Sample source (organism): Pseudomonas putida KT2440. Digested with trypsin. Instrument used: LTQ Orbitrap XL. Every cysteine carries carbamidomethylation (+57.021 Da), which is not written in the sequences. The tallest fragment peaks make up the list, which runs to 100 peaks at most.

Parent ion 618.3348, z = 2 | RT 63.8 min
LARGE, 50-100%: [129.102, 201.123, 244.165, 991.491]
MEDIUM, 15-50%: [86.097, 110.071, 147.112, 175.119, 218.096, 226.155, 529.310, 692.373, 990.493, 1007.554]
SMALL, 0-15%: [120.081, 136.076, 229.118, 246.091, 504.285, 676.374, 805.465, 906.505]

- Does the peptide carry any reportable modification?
  Negative.

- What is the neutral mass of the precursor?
  The calculation (m/z − 1.00728) × 2 returns 1234.655 Da.

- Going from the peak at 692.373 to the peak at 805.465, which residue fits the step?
  Observed difference: 113.092. Matching residue: leucine or isoleucine (L/I). Residue mass: 113.084.

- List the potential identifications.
  EVTTLYPEKR, probability 99%

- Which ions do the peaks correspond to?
  immonium L/I = 86.097; immonium Y = 136.076; y1 = 175.119; a2 = 201.123; b2 = 229.118; y8(2+) = 504.285; y4 = 529.310; y5 = 692.373; y6 = 805.465; y7 = 906.505; y8 = 1007.554

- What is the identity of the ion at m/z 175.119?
  Assignment for m/z 175.119: y1, i.e. the last residue (R), charge 1+.

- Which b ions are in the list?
  b2.

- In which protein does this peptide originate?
  Holocytochrome c synthetase (ccmF, Q88EY0), residues 566 to 575.